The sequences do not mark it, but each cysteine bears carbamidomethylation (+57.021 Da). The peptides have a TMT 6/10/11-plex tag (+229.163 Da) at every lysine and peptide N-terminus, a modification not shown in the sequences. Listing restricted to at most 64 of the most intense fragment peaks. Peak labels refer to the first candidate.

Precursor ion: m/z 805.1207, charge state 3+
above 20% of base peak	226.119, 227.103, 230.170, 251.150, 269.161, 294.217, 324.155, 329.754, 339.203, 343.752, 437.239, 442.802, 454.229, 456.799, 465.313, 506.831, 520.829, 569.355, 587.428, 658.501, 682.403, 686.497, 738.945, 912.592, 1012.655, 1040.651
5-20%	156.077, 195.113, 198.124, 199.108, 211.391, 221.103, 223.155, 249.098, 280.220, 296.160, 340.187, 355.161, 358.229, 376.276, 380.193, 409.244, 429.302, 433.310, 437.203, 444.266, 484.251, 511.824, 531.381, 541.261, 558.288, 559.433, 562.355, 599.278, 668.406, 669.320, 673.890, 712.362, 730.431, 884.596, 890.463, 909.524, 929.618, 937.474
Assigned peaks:
m/z 195.113: int PP
m/z 198.124: int QP-CO
m/z 199.108: int PE-CO
m/z 226.119: int QP
m/z 227.103: int PE
m/z 230.170: intact tag
m/z 251.150: y2-H2O
m/z 269.161: y2
m/z 294.217: b1 2+
m/z 324.155: int PPE
m/z 339.203: int LPQ
m/z 340.187: int PEL
m/z 343.752: b2 2+
m/z 355.161: int PEQ
m/z 380.193: y3-NH3
m/z 437.239: int PPEL
m/z 454.229: int VPEQ
m/z 456.799: b4 2+
m/z 484.251: y4
m/z 511.824: b5-H2O 2+
m/z 520.829: b5 2+
m/z 541.261: int PQLDS
m/z 559.433: a1
m/z 569.355: b6 2+
m/z 587.428: b1
m/z 599.278: y5
m/z 658.501: a2
m/z 669.320: int PQLDSQ
m/z 673.890: b8-NH3 2+
m/z 682.403: b8 2+
m/z 686.497: b2
m/z 712.362: y6
m/z 730.431: b9-NH3 2+
m/z 738.945: b9 2+
m/z 884.596: a4
m/z 912.592: b4
m/z 937.474: y8
m/z 1012.655: a5
m/z 1040.651: b5
Ranking:
- KVPEQPPELPQLDSQHL: 99%
Modifications: only the fixed ones | Calculated mass: 2412.3419 Da | Mass error: -0.7 ppm | Cleavages seen: 11 of 16 | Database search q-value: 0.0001 | Precursor neutral mass: 2412.340 Da

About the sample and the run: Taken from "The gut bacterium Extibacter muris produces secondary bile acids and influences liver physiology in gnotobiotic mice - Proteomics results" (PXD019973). Material from Mus musculus was analysed. Experimental condition: material: liver. Digestion protease: trypsin. These spectra were measured on Q Exactive HF.